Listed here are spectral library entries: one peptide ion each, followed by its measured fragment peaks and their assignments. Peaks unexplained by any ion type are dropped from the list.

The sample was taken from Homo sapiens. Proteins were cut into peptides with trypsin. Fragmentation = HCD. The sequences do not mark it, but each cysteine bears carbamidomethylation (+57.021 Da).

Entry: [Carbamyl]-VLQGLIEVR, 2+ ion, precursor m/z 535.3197
186.086 42 int QG
242.149 220 int LQ
256.165 143 b2
274.186 203 y2
299.171 72 int LQG
384.219 33 b3
398.737 176 y7-H2O++
403.229 172 y3
407.743 45 y7++
441.246 115 b4
516.313 242 y4
629.399 125 y5
686.417 999 y6
796.460 33 b7
797.450 162 y7-NH3
814.475 488 y7
927.560 284 y8
Conf.: confident, 99%

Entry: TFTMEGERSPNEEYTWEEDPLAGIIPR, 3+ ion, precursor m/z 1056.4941
120.081 52 imm(F)
136.076 133 imm(Y)
159.092 370 imm(W)
175.119 112 y1
221.129 322 a2
249.123 212 b2
260.139 66 int TW-CO
272.172 860 y2
288.134 144 int TW
316.129 105 int WE
332.162 51 b3-H2O
350.171 143 b3
385.256 495 y3
417.178 96 int TWE
418.771 173 y8++
445.174 47 int WEE
498.340 63 y4
555.362 400 y5
560.198 104 int WEED
592.245 49 b5-H2O
610.255 56 b5
626.399 217 y6
690.299 71 b12++
698.367 57 y12++
739.480 62 y7
746.314 63 b13-NH3++
754.820 147 b13++
827.344 69 b14-H2O++
836.359 97 b14++
836.535 999 y8
877.869 196 b15-H2O++
886.875 140 b15++
951.562 450 y9
952.420 87 b8
970.908 133 b16-H2O++
979.914 50 b16++
1039.449 152 b9
1080.606 483 y10
1209.649 436 y11
1279.618 116 y22++
1344.134 54 y23++
1379.590 108 b12
1395.729 281 y12
1460.180 75 y25++
1496.774 142 y13
1508.633 206 b13
1659.828 48 y14
1671.694 171 b14
1754.728 49 b15-H2O
1755.732 72 b15-NH3
1772.748 202 b15
Conf.: confident, 99%

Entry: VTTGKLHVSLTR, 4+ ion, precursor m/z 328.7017
110.073 143 imm(H)
158.095 44 y1-NH3
159.078 51 int TG
173.131 133 a2
175.110 266 int TT-CO
175.122 126 y1
183.116 17 b2-H2O
185.095 25 int TT-H2O
186.126 129 y3-H2O++
201.126 65 b2
203.105 136 int TT
209.142 54 int HV-CO
237.138 44 int HV
251.154 90 int LH
259.143 75 y2-NH3
269.165 19 int TGK-H2O
276.171 174 y2
287.176 40 int TGK
299.211 58 int GKL
350.222 22 int LHV
356.713 49 y6++
389.255 236 y3
400.260 56 int TGKL
413.255 50 y7++
436.274 107 int GKLH
458.279 38 y4-H2O
459.260 20 y4-NH3
476.289 999 y4
505.815 191 y9++
556.340 156 y10++
575.359 554 y5
712.420 420 y6
825.509 215 y7
Conf.: confident, 99%

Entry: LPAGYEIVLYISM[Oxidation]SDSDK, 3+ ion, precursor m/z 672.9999
129.103 77 y1-H2O
130.086 36 y1-NH3
136.076 999 imm(Y)
183.150 37 a2
201.124 50 int IS
211.145 55 b2
226.119 89 int PAG
235.075 93 int SM[Oxidation]
249.160 204 int LY-CO
262.139 123 y2
277.156 93 int LY
349.172 164 y3
389.183 98 int PAGY
464.199 45 y4
474.274 55 a5
502.267 46 b5
518.224 261 int PAGYE
533.220 59 y5-H2O
551.231 162 y5
603.313 121 a6
631.309 387 b6
634.270 107 y6-CH4SO
698.269 115 y6
716.400 84 a7
721.300 450 y7-CH4SO
744.394 341 b7
767.291 64 y7-H2O
785.298 387 y7
815.470 58 a8
834.384 173 y8-CH4SO
843.462 388 b8
898.379 191 y8
956.549 117 b9
997.447 82 y9-CH4SO
1061.445 90 y9
1110.527 52 y10-CH4SO
1691.843 32 b16-CH4SO
Conf.: confident, 99%